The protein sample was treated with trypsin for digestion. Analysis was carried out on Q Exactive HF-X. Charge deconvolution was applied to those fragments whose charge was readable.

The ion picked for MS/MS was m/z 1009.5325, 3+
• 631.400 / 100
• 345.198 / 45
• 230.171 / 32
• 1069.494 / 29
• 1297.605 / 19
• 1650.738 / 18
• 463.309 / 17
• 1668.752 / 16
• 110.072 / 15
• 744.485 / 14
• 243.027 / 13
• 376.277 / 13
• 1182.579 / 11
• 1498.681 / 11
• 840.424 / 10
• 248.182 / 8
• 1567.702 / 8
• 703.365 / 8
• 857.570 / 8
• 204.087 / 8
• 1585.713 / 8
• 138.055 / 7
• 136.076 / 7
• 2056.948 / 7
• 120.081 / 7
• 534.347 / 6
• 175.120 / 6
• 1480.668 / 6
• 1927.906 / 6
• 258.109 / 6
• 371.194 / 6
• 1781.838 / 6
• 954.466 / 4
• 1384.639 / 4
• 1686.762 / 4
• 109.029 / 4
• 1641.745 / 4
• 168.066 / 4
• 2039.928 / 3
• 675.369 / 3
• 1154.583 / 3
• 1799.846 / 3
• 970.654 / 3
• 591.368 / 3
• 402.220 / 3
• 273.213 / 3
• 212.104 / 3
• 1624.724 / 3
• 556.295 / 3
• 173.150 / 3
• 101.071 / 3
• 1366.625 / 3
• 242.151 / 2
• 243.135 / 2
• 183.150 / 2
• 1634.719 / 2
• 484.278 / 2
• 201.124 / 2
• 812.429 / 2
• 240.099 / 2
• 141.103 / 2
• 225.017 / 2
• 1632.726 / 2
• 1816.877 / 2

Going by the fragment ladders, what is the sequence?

Precursor neutral mass is 3025.576 Da (m/z 1009.5325, charge state 3+).

Start at 19.018 (water plus a proton) and follow the y series from the C-terminus:
y1 376.277: +357.259 = K(+229.16)
y2 463.309: +87.032 = S
y3 534.347: +71.038 = A
y4 631.400: +97.053 = P
y5 744.485: +113.085 = L/I
y6 857.570: +113.085 = L/I
y7 970.654: +113.084 = L/I
From the last y ion to the intact peptide (MH+): 2055.93 = a stretch that the mass alone does not identify

b ions read from the N-terminal end; the starting point is a proton (1.007):
b1 345.198: +344.191 = a mass that would fit D, after taking off the terminal +229.16
b2 402.220: +57.022 = G
b4 556.295: +154.075 = a gap (could be G + P, in either order)
b5 703.365: +147.070 = F
b6 840.424: +137.059 = H
b7 954.466: +114.042 = N
b8 1069.494: +115.028 = D
b9 1182.579: +113.085 = L/I
b10 1297.605: +115.026 = D
b11 1384.639: +87.034 = S
b12 1498.681: +114.042 = N
b13 1585.713: +87.032 = S
b14 1686.762: +101.049 = T
b15 1799.846: +113.084 = L/I
b16 1927.906: +128.060 = Q
b17 2056.948: +129.042 = E

Together the steps give <344.191>G<154.075>FHNDLDSNSTLQELLLPASK(tmt), with each open stretch written as its mass. Leu and Ile weigh the same, so both are written L.

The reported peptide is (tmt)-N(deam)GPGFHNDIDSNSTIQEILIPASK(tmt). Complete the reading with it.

344.191: (tmt)-N(deam), 344.190 by calculation
154.075: PG, 154.074 by calculation
The peptide's calculated mass is 3025.576 Da.

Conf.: near certain, 99%
Ion assignments:
  101.071 imm Q
  110.072 imm H
  120.081 imm F
  212.104 internal GPG
  230.171 tag ion
  240.099 internal QE-18
  242.151 internal IQ
  243.135 internal EI
  258.109 internal QE
  345.198 b(1)
  371.194 internal IQE
  376.277 y(1)
  402.220 b(2)
  463.309 y(2)
  484.278 internal IQEI
  534.347 y(3)
  556.295 b(4)
  631.400 y(4)
  675.369 a(5)
  703.365 b(5)
  744.485 y(5)
  812.429 a(6)
  840.424 b(6)
  857.570 y(6)
  954.466 b(7)
  970.654 y(7)
  1069.494 b(8)
  1154.583 a(9)
  1182.579 b(9)
  1297.605 b(10)
  1366.625 b(11)-18
  1384.639 b(11)
  1480.668 b(12)-18
  1498.681 b(12)
  1567.702 b(13)-18
  1585.713 b(13)
  1668.752 b(14)-18
  1686.762 b(14)
  1781.838 b(15)-18
  1799.846 b(15)
  1927.906 b(16)
  2039.928 b(17)-17
  2056.948 b(17)